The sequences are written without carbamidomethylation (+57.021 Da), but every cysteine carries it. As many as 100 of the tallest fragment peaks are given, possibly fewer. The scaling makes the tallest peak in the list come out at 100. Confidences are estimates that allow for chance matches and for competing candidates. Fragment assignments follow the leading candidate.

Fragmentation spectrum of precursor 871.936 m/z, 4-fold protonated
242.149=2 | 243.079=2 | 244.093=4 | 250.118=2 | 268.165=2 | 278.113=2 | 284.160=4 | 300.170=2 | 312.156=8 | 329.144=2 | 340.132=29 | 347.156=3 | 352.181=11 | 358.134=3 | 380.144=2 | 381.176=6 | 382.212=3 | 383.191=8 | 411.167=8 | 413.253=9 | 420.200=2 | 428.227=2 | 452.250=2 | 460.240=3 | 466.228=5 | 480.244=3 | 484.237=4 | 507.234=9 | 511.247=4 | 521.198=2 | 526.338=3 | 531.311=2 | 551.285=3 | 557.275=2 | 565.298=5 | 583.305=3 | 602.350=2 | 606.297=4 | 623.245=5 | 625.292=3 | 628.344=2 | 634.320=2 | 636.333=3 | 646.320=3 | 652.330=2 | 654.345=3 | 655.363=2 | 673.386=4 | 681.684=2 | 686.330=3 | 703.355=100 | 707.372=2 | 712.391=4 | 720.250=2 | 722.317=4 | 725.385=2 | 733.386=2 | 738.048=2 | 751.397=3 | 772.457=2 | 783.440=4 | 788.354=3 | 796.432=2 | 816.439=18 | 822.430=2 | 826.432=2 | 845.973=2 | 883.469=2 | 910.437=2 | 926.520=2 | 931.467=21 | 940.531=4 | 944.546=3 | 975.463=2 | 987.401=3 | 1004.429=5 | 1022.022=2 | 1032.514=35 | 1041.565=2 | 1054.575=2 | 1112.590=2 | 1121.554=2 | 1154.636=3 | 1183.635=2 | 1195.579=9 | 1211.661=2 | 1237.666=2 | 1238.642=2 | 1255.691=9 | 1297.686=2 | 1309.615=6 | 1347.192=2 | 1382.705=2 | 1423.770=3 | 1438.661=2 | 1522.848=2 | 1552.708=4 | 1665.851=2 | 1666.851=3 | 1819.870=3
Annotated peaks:
  703.355 y6
  1032.514 y9
  340.132 b3
  931.467 y8
  816.439 y7
  352.181 y6²⁺
  507.234 y4
  1195.579 y10
  383.191 internal APDV
  312.156 internal PDV
  411.167 b4
  1309.615 y11
  381.176 internal PAPD
  623.245 b6
  244.093 internal NE
  1552.708 y13
  722.317 b7
  511.247 internal PAVNE
  284.160 internal PVS
  606.297 y5
  484.237 internal PDVAT
  480.244 internal PAPDV
  358.134 internal NEN
  686.330 y6-NH3
  625.292 internal PAVNEN
  551.285 internal PAPDVA
  1819.870 y16
  1666.851 b17+i
  583.305 internal PDVATV
  1665.851 b17
  1438.661 y12
  975.463 b10-H2O
  250.118 internal NY-CO
  268.165 internal PAV
  242.149 internal VAA
  521.198 internal NENY
  420.200 y3
  380.144 internal YTD
  910.437 y16²⁺
  278.113 internal NY
  243.079 b2
ID: (pyro)-QMPAPDVATVAATSKLTPAVNENYTDIPVSNMR
Certainty: 0.99
Not ruled out: none found
Modified residues: cyclisation to pyroglutamate on the N-terminus | Formula: C150H242N40O51S2 | Calculated monoisotopic mass: 3483.7014 Da | Intensity explained: 69% | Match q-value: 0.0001

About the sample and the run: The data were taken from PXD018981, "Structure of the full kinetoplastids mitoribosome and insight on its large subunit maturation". The study covers Leishmania tarentolae and Trypanosoma cruzi cruzi. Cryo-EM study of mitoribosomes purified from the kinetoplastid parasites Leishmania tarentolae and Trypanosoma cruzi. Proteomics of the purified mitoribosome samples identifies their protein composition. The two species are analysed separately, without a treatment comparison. Proteolytic enzyme: trypsin. Instrument | Q Exactive.